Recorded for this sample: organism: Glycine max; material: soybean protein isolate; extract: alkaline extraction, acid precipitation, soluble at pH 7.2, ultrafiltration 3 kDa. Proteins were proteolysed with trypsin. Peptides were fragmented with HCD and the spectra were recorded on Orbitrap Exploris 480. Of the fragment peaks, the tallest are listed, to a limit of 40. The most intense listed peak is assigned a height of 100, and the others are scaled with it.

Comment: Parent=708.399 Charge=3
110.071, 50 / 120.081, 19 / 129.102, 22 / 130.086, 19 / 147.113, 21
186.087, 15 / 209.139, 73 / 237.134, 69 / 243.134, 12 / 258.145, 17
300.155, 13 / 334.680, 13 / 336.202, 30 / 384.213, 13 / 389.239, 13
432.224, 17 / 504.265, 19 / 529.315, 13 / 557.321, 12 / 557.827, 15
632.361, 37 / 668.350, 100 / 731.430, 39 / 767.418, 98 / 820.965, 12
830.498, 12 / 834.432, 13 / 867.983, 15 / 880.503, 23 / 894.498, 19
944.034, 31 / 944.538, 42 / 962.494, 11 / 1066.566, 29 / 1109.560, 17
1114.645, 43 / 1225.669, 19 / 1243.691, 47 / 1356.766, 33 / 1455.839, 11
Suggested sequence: HVVFGQVIEGLNVVKDIEK (0.99)
Modifications: none; Share of listed intensity explained: 95%; Cleavages seen: 15 of 18; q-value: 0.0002; From protein: Peptidyl-prolyl cis-trans isomerase 1 (Cyp1, Q8W171); Location: 133-151; Organism: Glycine max
Fragment annotation:
b(6)	668.350
b(7)	767.418
a(2)	209.139
b(2)	237.134
H immonium	110.071
y(11)	1243.691
y(10)	1114.645
y(8)	944.538
y(6)	731.430
y(5)	632.361
y(12)	1356.766
y(17)++	944.034
b(3)	336.202
b(10)	1066.566
b(8)	880.503
y(1)-H2O	129.102
y(1)	147.113
y(1)-NH3	130.086
y(11)-H2O	1225.669
F immonium	120.081
y(4)	504.265
y(16)++	894.498
internal VFGQ	432.224
y(2)-H2O	258.145
b(16)++	867.983
internal GQ	186.087
y(10)++	557.827
b(7)++	384.213
internal IEG	300.155
y(3)	389.239
y(9)++	529.315
b(6)++	334.680
internal IE	243.134
y(7)	830.498
y(15)++	820.965
y(13)	1455.839